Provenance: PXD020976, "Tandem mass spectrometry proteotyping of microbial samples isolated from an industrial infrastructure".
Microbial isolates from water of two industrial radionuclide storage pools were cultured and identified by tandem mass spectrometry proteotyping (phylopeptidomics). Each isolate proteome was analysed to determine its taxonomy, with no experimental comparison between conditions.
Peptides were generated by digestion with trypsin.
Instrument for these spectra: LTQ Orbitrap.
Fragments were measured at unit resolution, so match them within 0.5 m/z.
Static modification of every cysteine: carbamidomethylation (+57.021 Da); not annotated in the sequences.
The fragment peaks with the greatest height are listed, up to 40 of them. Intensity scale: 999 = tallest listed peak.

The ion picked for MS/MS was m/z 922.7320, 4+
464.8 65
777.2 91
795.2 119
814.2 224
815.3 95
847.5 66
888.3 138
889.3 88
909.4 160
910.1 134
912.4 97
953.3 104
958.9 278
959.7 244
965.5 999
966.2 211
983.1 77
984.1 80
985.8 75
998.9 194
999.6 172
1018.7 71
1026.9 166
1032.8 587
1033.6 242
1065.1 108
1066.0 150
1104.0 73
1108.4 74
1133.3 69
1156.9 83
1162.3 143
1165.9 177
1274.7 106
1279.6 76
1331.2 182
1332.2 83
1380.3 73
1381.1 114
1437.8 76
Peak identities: 814.2 = y8, 464.8 = y9(2+) +N, 983.1 = y18(2+), 1018.7 = y19(2+) +A, 965.5 = y28(3+), 1104.0 = y32(3+), 1133.3 = y33(3+) +S, 1162.3 = y34(3+) +S, 1274.7 = b25(2+), 1331.2 = b26(2+) +I, 1381.1 = b27(2+) +V, 1437.8 = b28(2+) +N, 958.9 = b28(3+), 777.2 = b8-H2O, 984.1 = b20-H2O(2+), 1032.8 = y30(3+) or b21-H2O(2+), 1066.0 = y31(3+) or y20-H2O(2+), 815.3 = y8+i
Shortlist: {"GFSSDVTTPGGPVHLSLAFNPSHLEIVNPVVEGSVK": "strong"}
Modified residues: none
Calculated monoisotopic mass: 3686.8944 Da
Error: +1.2 ppm
Explained intensity: 55%